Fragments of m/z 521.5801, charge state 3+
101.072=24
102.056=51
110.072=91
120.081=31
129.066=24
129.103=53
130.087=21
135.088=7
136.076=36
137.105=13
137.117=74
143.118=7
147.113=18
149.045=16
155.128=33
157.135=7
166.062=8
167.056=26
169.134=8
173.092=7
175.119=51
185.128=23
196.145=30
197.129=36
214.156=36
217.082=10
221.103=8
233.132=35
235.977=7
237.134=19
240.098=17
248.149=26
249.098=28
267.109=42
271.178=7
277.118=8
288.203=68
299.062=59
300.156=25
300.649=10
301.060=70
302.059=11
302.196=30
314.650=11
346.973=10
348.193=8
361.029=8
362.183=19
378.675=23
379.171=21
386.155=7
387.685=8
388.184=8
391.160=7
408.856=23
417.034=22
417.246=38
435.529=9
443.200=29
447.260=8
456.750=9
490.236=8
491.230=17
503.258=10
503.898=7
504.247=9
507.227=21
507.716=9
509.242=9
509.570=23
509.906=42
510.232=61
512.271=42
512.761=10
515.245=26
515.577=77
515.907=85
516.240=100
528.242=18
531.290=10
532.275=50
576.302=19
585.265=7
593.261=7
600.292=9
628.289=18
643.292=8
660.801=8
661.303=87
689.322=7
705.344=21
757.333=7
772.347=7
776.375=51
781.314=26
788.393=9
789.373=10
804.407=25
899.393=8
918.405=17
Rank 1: QIHEHEQEN[+0.9840]ELR (99%)
Chemical formula: C64H99N21O25 | Calculated mass: 1561.7121 Da | Precursor mass error: +4.1 ppm | Explained intensity: 41% | Protein: Serine/threonine-protein kinase TAO3 (TAOK3, Q9H2K8) | Measured neutral mass: 1561.718 Da | Order not fixed by the main ion series: Q1-E4, Q7-E8
Fragment ions:
101.07 → a(1)
102.06 → immonium E
110.07 → immonium H
175.12 → y(1)
214.16 → a(2)
249.10 → internal-HE-H2O
267.11 → internal-HE
271.18 → y(2)-NH3
288.20 → y(2)
314.65 → b(5)-NH3 2+
362.18 → b(3)-NH3
378.68 → b(6)-H2O 2+
379.17 → b(6)-NH3 2+
387.69 → b(6) 2+
417.25 → y(3)
443.20 → b(7)-NH3 2+
490.24 → b(4)-H2O
491.23 → b(4)-NH3
507.23 → b(8)-H2O 2+
507.72 → b(8)-NH3 2+
515.25 → y(4)-NH3
515.58 → precursor-H2O 3+
515.91 → precursor-NH3 3+
516.24 → precursor-NH3 3+ iso1
528.24 → y(8) 2+
532.28 → y(4)
628.29 → b(5)-NH3
757.33 → b(6)-NH3
772.35 → y(6)-NH3
789.37 → y(6)
918.41 → y(7)

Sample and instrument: Taxon: Homo sapiens. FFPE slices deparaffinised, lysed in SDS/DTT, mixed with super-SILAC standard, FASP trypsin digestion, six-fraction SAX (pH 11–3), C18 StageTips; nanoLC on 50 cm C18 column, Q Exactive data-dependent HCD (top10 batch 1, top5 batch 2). Sample conditions: material: formalin-fixed paraffin-embedded tumor tissue; clinical group: diffuse large B-cell lymphoma; mixed: patient tumor and super-SILAC cell line standard; extract: tryptic peptides, strong anion exchange fractionation. The digest was prepared with trypsin. Note that fragmentation was by HCD.